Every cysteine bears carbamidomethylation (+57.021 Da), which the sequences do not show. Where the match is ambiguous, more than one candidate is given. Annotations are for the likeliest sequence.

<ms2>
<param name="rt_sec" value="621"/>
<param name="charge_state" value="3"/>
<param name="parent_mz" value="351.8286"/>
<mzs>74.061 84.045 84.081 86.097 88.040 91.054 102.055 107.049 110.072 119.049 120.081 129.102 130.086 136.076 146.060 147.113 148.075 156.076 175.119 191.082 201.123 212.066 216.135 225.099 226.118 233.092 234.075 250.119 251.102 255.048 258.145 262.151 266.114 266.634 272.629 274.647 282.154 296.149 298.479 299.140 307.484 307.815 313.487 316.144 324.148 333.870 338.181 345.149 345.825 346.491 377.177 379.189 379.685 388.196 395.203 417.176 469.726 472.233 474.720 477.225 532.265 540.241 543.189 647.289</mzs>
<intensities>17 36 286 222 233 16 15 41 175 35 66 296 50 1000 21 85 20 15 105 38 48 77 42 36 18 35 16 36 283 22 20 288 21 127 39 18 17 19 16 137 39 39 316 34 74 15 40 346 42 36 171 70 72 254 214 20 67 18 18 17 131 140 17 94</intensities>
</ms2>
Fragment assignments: Imm-K-NH3 = 84.081, a1 = 88.040, Imm-H = 110.072, Imm-Y = 136.076, y1 = 175.119, a2 = 251.102, y4 2+ = 266.634, y7 3+ = 313.487, y5 2+ = 324.148, y2 = 338.181, p-H2O 3+ = 345.825, y6-H2O 2+ = 379.189, y6-NH3 2+ = 379.685, y6 2+ = 388.196, y3 = 395.203, y7 2+ = 469.726, y4 = 532.265, y5 = 647.289
Potential peptides:
  DYKDHGYR, probability 99%
Mods: none
Chemical formula: C46H64N14O15
Theoretical neutral mass: 1052.4676 Da
Matched intensity: 56%
Source protein: Phosphatidylinositol 4-kinase alpha (PI4KA, P42356)
Residues: 696-703

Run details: Biological source: Homo sapiens. Sample conditions: material: peripheral blood mononuclear cell nuclear extract; treatment: none (nuclear proteome); extract: nuclear extract, FASP digest; method: label-free, SAX fractionation; fraction: SAX pH 6. Digestion enzyme: trypsin. Fragmentation method: HCD.